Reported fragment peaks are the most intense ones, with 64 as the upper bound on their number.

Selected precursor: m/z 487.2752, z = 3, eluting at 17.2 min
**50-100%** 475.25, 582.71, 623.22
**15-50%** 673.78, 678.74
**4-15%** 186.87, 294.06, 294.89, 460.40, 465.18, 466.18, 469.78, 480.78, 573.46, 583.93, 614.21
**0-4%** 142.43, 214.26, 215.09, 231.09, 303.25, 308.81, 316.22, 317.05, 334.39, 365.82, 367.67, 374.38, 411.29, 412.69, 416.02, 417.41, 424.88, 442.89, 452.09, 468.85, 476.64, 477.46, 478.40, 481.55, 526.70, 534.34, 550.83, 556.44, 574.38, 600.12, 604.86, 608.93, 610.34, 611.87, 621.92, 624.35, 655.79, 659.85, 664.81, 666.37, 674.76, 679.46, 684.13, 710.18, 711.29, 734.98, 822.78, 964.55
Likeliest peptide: LTSGQGIGDKSVIGK - fairly high
Mods: none; Elemental formula: C62H110N18O22; Calculated mass: 1458.8042 Da; Precursor error: -0.3 ppm; Backbone bonds with an ion: 2 of 14; Source protein: Pyruvate kinase (C8U37_10753, A0A2T5ILI6); Protein positions: 476-490; Order not fixed by the main ion series: S3-K15
Annotated peaks: b2 = 215.09; y13++ = 623.22; y14++ = 673.78

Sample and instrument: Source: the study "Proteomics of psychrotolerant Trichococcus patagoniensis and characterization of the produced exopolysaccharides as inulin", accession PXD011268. The biological material was derived from Trichococcus patagoniensis. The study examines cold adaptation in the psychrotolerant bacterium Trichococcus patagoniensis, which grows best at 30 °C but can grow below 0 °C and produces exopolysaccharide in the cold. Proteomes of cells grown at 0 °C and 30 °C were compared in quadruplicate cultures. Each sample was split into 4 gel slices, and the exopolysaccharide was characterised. Sample conditions: strain: DSM 18806T; material: cells; treatment: growth at 30 °C; extract: French press lysate, in-gel tryptic digest; fraction: gel slice b. Digested with trypsin. Measured on LTQ Orbitrap (CID). Expect fragment mass errors of up to 0.5 m/z.